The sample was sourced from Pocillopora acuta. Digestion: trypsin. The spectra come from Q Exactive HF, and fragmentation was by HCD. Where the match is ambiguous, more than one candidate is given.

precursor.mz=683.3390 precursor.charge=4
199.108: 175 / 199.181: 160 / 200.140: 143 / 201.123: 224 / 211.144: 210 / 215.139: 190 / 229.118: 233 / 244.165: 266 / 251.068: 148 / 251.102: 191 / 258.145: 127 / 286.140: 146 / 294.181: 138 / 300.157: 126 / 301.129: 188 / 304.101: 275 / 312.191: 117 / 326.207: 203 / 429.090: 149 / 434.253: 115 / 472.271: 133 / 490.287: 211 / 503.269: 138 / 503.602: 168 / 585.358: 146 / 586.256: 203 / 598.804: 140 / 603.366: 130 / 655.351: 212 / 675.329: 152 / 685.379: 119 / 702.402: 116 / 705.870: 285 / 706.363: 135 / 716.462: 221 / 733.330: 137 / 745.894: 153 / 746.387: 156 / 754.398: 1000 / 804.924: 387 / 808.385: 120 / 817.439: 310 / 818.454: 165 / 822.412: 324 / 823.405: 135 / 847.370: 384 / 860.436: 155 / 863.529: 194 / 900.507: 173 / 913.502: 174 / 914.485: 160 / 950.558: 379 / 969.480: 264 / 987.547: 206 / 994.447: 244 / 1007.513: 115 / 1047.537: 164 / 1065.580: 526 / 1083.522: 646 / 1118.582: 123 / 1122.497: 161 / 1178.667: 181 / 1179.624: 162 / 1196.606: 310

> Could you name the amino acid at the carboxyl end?
Lysine, written K.

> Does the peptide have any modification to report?
None.

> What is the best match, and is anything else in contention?
* DAVYHFNFQTPTLLNFFNREEK (prob. 99%)

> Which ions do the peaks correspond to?
int(TP) (199.11), int(TL) (215.14), a3 (258.15), b3 (286.14), int(PTL-H2O) (294.18), int(TPT) (300.16), int(YH) (301.13), int(PTL) (312.19), y12+++ (503.27), y12+++ iso1 (503.60), b5 (586.26), y9++ (598.80), y10++ (655.35), y11++ (705.87), b6 (733.33), y12-NH3++ (745.89), y12++ (754.40), y13++ (804.92), y6 (822.41), b7 (847.37), y14-NH3++ (860.44), y7 (969.48), b8 (994.45), y8 (1083.52), b9 (1122.50), y9 (1196.61)

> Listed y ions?
y6, y7, y8, y9, y10, y11, y12 and y13.

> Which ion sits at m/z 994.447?
m/z 994.447 is labelled b8, which refers to the first 8 residues (DAVYHFNF), charge 1+.

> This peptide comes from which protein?
Amine oxidase (pdam_00001437, A0A3M6V3K4, Pocillopora damicornis), residues 602 to 623 (not unique: other genes encoding it, 1).

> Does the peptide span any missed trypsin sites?
Missed cleavage count: 1; located after R19.